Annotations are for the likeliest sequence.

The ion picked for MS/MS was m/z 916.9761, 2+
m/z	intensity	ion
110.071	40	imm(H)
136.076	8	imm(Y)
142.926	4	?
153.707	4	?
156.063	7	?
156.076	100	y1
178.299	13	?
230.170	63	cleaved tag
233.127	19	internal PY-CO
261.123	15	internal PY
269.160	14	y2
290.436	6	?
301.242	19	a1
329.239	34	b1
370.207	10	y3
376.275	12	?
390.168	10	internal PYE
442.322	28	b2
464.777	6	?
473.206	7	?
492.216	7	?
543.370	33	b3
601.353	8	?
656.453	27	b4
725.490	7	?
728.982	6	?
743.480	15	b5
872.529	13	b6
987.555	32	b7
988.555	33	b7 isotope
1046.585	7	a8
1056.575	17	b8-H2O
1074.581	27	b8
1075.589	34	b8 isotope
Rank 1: [+229.1629]-VLTLSEDSPYETLH
Est. probability: 99%
Alternative assignments: -
PTMs: a TMT 6/10/11-plex tag on the N-terminus
Theoretical neutral mass: 1831.9406 Da
Mass error: -1.6 ppm
Bonds covered: 11 of 13
Measured neutral mass: 1831.938 Da
Cleavage: one end was not made by the enzyme

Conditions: Species in the dataset: Homo sapiens and Mus musculus. The sample: method: TMT isobaric labelling, high pH reversed-phase fractionation, nanoLC-MS/MS DDA; fraction: fraction 10. The sample was digested using trypsin. Spectra were acquired by HCD fragmentation.